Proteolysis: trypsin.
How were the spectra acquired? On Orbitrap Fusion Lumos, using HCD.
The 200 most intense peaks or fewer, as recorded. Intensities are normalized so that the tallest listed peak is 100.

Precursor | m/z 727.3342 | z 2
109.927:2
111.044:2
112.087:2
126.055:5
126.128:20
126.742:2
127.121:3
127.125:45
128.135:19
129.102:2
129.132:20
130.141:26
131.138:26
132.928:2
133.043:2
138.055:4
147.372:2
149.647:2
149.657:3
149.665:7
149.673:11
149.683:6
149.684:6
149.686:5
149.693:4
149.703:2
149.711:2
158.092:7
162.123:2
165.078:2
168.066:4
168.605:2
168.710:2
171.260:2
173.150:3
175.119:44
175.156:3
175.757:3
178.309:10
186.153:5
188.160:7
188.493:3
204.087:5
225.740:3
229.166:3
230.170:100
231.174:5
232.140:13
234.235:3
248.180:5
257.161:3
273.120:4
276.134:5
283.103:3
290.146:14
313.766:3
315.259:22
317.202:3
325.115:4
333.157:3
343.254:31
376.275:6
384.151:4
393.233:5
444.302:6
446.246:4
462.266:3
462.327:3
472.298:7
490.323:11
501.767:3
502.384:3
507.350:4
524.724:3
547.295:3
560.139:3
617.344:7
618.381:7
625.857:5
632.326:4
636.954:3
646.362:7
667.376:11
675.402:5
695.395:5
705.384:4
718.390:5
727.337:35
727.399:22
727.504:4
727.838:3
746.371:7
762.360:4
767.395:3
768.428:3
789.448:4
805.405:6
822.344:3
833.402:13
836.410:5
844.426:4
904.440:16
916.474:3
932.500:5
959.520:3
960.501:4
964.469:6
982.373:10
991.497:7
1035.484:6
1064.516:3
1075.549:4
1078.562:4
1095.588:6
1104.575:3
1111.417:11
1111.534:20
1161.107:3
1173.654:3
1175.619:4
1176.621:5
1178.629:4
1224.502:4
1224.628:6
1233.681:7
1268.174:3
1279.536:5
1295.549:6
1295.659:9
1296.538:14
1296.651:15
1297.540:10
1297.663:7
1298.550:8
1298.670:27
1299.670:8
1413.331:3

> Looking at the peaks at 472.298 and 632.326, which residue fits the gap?
The spacing comes out at 160.028. That corresponds to cysteine (C) with carbamidomethylation, residue mass 160.031.

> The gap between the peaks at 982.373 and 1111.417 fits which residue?
Taking the difference yields 129.044, in agreement with glutamate (E), residue mass 129.043.

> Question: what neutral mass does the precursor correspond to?
1452.654 Da, which is the difference m/z − 1.00728 multiplied by 2.

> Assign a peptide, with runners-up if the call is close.
[TMT6plex]-LEC[Carbamidomethyl]GGSAMEDR [99%]

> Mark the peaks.
112.087 = Imm-R-NH3, 126.128 = reporter, 127.121 = reporter, 127.125 = reporter, 128.135 = reporter, 129.132 = reporter, 130.141 = reporter, 131.138 = reporter, 133.043 = Imm-C(cam), 158.092 = y1-NH3, 175.119 = y1, 230.170 = whole tag, 231.174 = whole tag isotope, 273.120 = y2-NH3, 290.146 = y2, 315.259 = a1, 343.254 = b1, 444.302 = a2, 472.298 = b2, 632.326 = b3, 727.337 = p++, 727.838 = p++ isotope, 746.371 = b5, 805.405 = a6, 822.344 = y8, 833.402 = b6, 904.440 = b7, 982.373 = y9, 1035.484 = b8, 1111.417 = y10